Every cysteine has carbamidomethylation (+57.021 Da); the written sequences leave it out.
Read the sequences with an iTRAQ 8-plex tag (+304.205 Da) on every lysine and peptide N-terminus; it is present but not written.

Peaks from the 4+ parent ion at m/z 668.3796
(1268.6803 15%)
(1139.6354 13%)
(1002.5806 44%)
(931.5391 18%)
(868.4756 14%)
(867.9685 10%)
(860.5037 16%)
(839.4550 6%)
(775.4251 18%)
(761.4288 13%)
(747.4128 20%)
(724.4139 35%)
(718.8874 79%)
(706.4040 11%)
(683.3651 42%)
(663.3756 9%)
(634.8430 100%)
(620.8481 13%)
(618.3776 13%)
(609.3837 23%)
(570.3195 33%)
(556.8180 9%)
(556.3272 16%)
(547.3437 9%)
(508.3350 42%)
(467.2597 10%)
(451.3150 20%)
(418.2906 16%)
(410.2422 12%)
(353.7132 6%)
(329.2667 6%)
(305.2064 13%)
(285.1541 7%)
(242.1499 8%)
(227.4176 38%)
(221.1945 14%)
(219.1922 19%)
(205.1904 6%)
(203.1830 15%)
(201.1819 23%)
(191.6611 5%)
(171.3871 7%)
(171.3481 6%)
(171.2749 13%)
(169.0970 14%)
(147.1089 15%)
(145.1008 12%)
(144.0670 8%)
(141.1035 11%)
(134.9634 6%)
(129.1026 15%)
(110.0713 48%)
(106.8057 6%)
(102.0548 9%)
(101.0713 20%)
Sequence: LEAELAAHEPAIQGVLDTGK 0.99
Molecular formula: C104[13C]14H196N30[15N]2O37; Monoisotopic mass: 2669.4850 Da; Precursor mass error: +1.6 ppm; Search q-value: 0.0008; Precursor neutral mass: 2669.489 Da; Order not fixed by the main ion series: V15-L16
Peak identities:
- Q immonium, 101.0713
- E immonium, 102.0548
- H immonium, 110.0713
- int(PA-CO), 141.1035
- int(PA), 169.0970
- int(IQ), 242.1499
- int(QGV), 285.1541
- y5-H2O 2+, 410.2422
- b1, 418.2906
- y1, 451.3150
- int(PAIQG), 467.2597
- y2, 508.3350
- b2, 547.3437
- b8 2+, 570.3195
- y3, 609.3837
- b3, 618.3776
- b9 2+, 634.8430
- b10 2+, 683.3651
- y4-H2O, 706.4040
- b11 2+, 718.8874
- y4, 724.4139
- b4, 747.4128
- b12 2+, 775.4251
- b13 2+, 839.4550
- b5, 860.5037
- b14 2+, 867.9685
- b14 2+ isotope, 868.4756
- b6, 931.5391
- b7, 1002.5806
- b8, 1139.6354
- b9, 1268.6803

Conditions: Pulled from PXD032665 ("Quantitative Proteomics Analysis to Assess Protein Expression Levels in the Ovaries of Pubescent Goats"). Sampled organism(s): Capra hircus. Experimental condition: strain: Anhui white goat; material: ovary; itraq mix: prepubertal and pubertal ovaries. The digest was prepared with trypsin. Data were collected on Q Exactive HF.